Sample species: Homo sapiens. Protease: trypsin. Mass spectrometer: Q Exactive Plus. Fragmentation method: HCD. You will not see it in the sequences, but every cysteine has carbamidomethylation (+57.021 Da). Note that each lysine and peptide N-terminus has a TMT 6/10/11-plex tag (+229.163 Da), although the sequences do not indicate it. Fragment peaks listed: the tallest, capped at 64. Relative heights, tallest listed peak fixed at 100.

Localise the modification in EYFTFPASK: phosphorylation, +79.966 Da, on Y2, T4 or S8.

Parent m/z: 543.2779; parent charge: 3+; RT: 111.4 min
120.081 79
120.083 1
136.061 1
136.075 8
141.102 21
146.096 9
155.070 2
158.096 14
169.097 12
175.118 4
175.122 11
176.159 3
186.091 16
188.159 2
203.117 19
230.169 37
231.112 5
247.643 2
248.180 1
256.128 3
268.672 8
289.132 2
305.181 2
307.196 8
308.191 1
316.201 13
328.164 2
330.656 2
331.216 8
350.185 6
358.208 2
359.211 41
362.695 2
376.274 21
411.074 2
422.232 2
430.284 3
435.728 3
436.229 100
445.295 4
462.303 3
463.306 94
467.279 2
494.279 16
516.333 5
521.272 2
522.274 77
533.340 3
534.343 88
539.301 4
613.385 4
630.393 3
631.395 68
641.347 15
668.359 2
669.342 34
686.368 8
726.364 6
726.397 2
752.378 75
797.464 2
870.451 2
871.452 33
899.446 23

Judged by b2 at 522.274 and b3 at 669.342, the fit is to T4 and not to Y2. For y2 at 463.306, y3 at 534.343 and y4 at 631.395, T4 gives a match and placement on S8 gives none. Result: site T4, EYFT(+79.97)FPASK.

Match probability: 99%
Peaks accounted for:
m/z 120.081: immonium F
m/z 136.075: immonium Y
m/z 141.102: int(PA-CO)
m/z 169.097: int(PA)
m/z 230.169: intact tag
m/z 256.128: int(PAS)
m/z 307.196: y4-H2O++
m/z 316.201: y4++
m/z 331.216: a1
m/z 359.211: b1
m/z 376.274: y1
m/z 445.295: y2-H2O
m/z 463.306: y2
m/z 494.279: a2
m/z 516.333: y3-H2O
m/z 522.274: b2
m/z 534.343: y3
m/z 613.385: y4-H2O
m/z 631.395: y4
m/z 641.347: a3
m/z 669.342: b3
m/z 752.378: b4-H3PO4
m/z 899.446: b5-H3PO4